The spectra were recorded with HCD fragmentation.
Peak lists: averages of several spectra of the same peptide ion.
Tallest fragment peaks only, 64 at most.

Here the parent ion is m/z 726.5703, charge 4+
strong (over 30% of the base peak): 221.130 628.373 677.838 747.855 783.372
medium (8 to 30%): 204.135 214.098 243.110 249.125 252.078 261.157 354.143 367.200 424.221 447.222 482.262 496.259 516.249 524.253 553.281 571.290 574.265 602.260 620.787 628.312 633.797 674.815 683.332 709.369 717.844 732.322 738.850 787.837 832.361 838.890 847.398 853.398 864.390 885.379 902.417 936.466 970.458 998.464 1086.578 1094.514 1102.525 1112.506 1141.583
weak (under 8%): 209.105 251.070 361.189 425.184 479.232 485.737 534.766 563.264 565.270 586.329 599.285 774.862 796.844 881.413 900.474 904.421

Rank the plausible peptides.
TFDTHPEGLNQAEVES(ph)AREQHGENK, 99%

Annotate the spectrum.
221.130  a2
783.372  y14-H3PO4 2+
747.855  y13-H3PO4 2+
683.332  y12-H3PO4 2+
998.464  b9
633.797  y11-H3PO4 2+
1112.506  b10
249.125  b2
832.361  y14 2+
970.458  a9
447.222  y4
261.157  y2
354.143  int(DTH)
1102.525  y20-H3PO4 2+
602.260  b5
885.379  b8
620.787  b11 2+
787.837  y13-H2O 2+
574.265  a5
243.110  int(NQ)
732.322  y12 2+
904.421  y16-H3PO4 2+
534.766  y9 2+
796.844  y13 2+

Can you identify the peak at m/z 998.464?
m/z 998.464 = b9; the first 9 residues (TFDTHPEGL), charge 1+.

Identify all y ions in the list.
y2, y4, y9, y12, y13 and y14.